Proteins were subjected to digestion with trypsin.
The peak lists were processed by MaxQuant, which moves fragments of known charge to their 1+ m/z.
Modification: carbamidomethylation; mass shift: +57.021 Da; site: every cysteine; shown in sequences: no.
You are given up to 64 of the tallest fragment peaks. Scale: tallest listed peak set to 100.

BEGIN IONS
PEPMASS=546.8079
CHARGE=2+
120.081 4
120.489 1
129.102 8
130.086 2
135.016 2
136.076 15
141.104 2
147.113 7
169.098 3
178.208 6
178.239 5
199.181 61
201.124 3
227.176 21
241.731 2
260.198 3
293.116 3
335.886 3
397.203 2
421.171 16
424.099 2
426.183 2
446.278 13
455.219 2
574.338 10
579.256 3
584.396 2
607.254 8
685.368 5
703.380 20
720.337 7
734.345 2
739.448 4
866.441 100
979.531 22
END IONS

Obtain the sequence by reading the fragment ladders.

Neutral mass 1091.601 Da (precursor m/z 546.8079, 2+).

y fragments, read from the C-terminus, starting with one water and one proton (19.018):
y1 147.113: +128.095 = K
y2 260.198: +113.085 = L/I
y3 446.278: +186.080 = W
y4 574.338: +128.060 = Q
y5 703.380: +129.042 = E
y6 866.441: +163.061 = Y
y7 979.531: +113.090 = L/I
From the end of the y ladder to the whole peptide (MH+): 113.08 = L/I

Peptide matched to the spectrum: LLYEQWLK, computed mass 1091.602 Da. The masses do not tell L from I, so that choice is not read from the ladders.

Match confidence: 0.99
Peak labels:
ion	m/z
y1	147.113
y2	260.198
y3	446.278
y4	574.338
y5	703.380
y6	866.441
y7	979.531
b2	227.176
y1-H2O	129.102
y1-NH3	130.086
y5-H2O	685.368
a2	199.181
int(YE)	293.116
int(YEQ)	421.171
int(YEQW)	607.254
imm(Y)	136.076